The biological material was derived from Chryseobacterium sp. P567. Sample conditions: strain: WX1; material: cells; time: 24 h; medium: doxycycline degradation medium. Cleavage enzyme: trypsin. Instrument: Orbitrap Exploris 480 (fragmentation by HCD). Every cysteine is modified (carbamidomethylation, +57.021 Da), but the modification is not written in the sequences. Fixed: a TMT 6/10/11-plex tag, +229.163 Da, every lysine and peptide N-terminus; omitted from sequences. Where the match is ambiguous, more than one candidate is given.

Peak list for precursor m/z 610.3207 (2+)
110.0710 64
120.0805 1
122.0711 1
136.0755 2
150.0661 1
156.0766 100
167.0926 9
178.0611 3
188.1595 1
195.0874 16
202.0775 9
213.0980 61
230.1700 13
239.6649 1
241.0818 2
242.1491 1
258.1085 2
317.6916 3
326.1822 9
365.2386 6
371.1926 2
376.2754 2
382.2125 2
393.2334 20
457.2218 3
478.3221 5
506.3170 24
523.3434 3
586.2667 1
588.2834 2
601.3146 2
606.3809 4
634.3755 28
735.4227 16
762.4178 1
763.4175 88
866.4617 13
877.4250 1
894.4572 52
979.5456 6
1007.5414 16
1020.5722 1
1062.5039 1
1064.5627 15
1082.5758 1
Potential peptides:
- YIQEMLGH: very high, 99%
Modified residues: only the fixed ones; Molecular formula: C52[13C]4H87N12[15N]O15S; Precursor mass error: -0.1 ppm; Matched intensity: 93%; Backbone bonds with an ion: 7 of 7; Specificity: one end was not made by the enzyme; Order not shown by the fragments: none
Explained peaks: 110.0710 imm. H, 136.0755 imm. Y, 156.0766 y1, 195.0874 y2-18, 213.0980 y2, 230.1700 intact tag, 242.1491 internal IQ, 258.1085 internal QE, 326.1822 y3, 365.2386 a1, 371.1926 internal IQE, 393.2334 b1, 457.2218 y4, 478.3221 a2, 506.3170 b2, 586.2667 y5, 601.3146 parent-18^2, 606.3809 a3, 634.3755 b3, 735.4227 a4, 763.4175 b4, 866.4617 a5, 877.4250 b5-17, 894.4572 b5, 979.5456 a6, 1007.5414 b6, 1064.5627 b7